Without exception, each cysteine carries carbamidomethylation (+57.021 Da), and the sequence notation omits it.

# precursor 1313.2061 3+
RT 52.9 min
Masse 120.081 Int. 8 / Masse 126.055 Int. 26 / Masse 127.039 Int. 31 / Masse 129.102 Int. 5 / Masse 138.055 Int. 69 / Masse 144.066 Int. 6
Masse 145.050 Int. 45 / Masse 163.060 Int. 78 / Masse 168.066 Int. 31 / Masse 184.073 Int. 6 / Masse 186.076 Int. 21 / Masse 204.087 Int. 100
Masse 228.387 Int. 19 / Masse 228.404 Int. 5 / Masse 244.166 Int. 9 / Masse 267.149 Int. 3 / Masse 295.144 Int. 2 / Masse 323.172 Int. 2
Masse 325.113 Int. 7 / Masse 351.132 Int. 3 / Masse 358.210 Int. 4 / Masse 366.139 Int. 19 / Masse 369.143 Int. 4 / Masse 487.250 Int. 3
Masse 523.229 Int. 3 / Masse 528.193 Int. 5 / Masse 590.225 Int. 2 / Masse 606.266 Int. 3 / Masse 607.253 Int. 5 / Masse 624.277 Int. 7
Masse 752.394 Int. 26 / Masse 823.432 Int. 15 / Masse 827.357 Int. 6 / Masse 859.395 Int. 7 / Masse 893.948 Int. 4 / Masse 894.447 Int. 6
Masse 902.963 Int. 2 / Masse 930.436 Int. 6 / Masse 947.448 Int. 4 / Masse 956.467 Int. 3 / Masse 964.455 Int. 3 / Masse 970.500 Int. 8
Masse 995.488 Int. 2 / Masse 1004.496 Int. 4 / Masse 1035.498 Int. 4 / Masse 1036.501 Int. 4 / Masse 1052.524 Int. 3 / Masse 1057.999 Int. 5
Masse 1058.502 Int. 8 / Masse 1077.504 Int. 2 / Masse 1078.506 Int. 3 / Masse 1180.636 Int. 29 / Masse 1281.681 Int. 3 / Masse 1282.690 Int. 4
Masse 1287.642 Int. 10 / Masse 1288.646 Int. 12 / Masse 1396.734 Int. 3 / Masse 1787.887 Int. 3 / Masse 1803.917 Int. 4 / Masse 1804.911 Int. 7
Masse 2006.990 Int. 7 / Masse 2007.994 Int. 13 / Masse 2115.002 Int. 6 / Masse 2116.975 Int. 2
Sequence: not identified
Observed mass: 3936.596 Da

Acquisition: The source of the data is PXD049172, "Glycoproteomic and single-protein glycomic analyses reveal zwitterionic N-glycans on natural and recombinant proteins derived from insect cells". Organisms in this study: Spodoptera frugiperda and Trichoplusia ni. Recorded for this sample: strain: Sf9; material: whole cell lysate; medium: IPL-41 medium without additives; time: 4 days; extract: tryptic glycopeptides, IP-HILIC enriched; fraction: IP-HILIC fraction 35. The protease here was trypsin. Acquisition instrument: Orbitrap Exploris 480.